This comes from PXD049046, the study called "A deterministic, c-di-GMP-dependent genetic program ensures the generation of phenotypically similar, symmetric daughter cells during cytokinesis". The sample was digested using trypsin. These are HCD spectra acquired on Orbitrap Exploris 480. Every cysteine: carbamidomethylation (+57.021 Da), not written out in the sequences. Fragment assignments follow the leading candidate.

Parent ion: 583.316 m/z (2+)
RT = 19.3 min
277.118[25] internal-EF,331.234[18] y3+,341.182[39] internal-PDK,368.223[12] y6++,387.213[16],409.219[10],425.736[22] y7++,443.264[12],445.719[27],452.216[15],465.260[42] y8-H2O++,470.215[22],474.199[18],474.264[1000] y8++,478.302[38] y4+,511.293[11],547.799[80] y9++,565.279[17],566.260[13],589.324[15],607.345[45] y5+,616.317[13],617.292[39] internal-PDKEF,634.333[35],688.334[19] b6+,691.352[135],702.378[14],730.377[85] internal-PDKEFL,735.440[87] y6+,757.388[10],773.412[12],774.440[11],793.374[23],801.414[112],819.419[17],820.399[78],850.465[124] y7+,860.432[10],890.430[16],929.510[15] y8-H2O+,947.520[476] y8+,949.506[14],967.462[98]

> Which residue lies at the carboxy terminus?
Lysine (K).

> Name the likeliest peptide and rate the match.
1) AFPDKEFLAK: 99%
Another precursor seems to contribute: SLFEGPQYAR, 2+, precursor 584.29. Ions: y3+ 409.219, y5+ 634.333, y6+ 691.352, y7+ 820.399, y8+ 967.462